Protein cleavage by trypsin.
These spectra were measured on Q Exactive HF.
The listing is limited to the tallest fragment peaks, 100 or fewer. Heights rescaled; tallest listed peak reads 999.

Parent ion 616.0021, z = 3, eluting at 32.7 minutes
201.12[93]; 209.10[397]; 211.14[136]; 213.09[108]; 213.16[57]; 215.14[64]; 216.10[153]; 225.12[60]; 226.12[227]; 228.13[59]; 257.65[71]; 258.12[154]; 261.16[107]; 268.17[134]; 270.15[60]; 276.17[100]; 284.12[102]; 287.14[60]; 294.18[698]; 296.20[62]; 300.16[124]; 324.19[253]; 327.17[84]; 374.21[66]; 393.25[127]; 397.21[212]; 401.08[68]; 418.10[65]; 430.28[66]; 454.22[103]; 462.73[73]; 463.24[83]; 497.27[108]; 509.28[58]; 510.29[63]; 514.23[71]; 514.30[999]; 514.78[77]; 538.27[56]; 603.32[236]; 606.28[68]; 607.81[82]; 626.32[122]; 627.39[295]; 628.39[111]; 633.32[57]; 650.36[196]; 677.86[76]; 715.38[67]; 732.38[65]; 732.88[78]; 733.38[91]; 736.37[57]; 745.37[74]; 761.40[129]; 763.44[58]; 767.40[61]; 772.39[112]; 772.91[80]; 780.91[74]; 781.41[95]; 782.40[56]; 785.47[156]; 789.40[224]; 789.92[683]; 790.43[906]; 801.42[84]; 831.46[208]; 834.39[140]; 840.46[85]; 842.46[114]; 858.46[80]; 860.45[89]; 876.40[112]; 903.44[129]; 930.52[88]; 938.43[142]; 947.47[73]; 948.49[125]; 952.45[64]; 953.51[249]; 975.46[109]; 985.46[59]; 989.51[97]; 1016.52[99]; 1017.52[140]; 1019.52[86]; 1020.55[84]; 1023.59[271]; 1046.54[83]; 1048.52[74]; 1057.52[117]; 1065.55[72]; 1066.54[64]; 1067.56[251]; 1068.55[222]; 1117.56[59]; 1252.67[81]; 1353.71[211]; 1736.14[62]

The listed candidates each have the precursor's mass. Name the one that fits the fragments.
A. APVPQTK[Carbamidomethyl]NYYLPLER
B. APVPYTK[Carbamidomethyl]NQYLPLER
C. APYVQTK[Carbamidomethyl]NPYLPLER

It's A: APVPQTK[Carbamidomethyl]NYYLPLER. Looking at matched b and y ions, we get 10 for A, 6 for B and 4 for C.

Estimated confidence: probable
Labelled peaks: y4++ = 257.65; b3 = 268.17; y2-NH3 = 287.14; internal PVP = 294.18; internal PQT = 327.17; internal YLP = 374.21; y4-NH3 = 497.27; y4 = 514.30; internal PQTK[Carbamidomethyl]N = 626.32; y5 = 627.39; b12++ = 715.38; y11-H2O++ = 732.38; y11-NH3++ = 732.88; y12-H2O++ = 780.91; y12-NH3++ = 781.41; y12++ = 789.92; y12++ M+1 = 790.43; y7 = 953.51; y8 = 1067.56; y9 = 1252.67; y10 = 1353.71